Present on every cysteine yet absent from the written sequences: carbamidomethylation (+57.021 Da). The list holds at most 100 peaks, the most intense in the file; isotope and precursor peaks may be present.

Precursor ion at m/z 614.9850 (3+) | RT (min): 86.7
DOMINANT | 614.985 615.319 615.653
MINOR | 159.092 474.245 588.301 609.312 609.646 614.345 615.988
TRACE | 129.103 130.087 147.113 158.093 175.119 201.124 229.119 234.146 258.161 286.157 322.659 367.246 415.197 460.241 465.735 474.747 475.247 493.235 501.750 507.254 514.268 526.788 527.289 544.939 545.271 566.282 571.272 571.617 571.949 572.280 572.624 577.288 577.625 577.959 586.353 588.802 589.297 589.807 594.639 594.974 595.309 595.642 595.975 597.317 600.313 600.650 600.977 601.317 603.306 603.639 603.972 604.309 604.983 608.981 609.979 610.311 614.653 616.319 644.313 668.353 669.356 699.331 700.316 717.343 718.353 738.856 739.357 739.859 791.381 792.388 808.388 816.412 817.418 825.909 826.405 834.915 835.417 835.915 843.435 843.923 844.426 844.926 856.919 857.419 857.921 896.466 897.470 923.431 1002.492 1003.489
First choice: IPRWDLDRFHGTSSR
Assignment confidence: 99%
Chemical formula: C81H123N27O23 | Mass error: +2.5 ppm | Intensity explained: 82% | Organism: Mus musculus | Neutral mass: 1841.933 Da | Residues the ladder does not order: W4-D5, L6-D7, G11-S14
Assignments:
175.119: y1
507.254: y5
644.313: y6
322.659: y6 2+
791.381: y7
474.245: y8 2+
588.301: y10 2+
738.856: y12 2+
544.939: y13 3+
577.288: y14 3+
367.246: b3
668.353: b5
896.466: b7
526.788: b8 2+
834.915: b14 2+
158.093: y1-NH3
465.735: y8-NH3 2+
808.388: y13-NH3 2+
856.919: y14-NH3 2+
825.909: b14-H2O 2+
608.981: prec-H2O 3+
609.312: prec-NH3 3+
614.985: prec 3+
159.092: imm. W
474.747: y8 2+ M+1
475.247: y8 2+ M+2
527.289: b8 2+ M+1
545.271: y13 3+ M+1
577.625: y14 3+ M+1
577.959: y14 3+ M+2
588.802: y10 2+ M+1
609.646: prec-NH3 3+ M+1
609.979: prec-NH3 3+ M+2
610.311: prec-NH3 3+ M+3
615.319: prec 3+ M+1
615.653: prec 3+ M+2
615.988: prec 3+ M+3
669.356: b5 M+1
739.357: y12 2+ M+1
739.859: y12 2+ M+2
792.388: y7 M+1
826.405: b14-H2O 2+ M+1
835.417: b14 2+ M+1
835.915: b14 2+ M+2
857.419: y14-NH3 2+ M+1
857.921: y14-NH3 2+ M+2
897.470: b7 M+1
Probably mixed in: DIWVQEPESK/2 at m/z 615.81, with y1 147.113, b2 229.119, y2 234.146, b3 415.197, y4 460.241, b4 514.268, y6 717.343, y7 816.412, y8 1002.492

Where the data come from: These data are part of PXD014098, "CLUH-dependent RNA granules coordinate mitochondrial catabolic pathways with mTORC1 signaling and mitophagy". organism=Mus musculus. The sample: material: primary hepatocytes; genotype: liver-specific Cluh knockout. Proteins were digested with trypsin. Peptides were fragmented with HCD and the spectra were recorded on Q Exactive.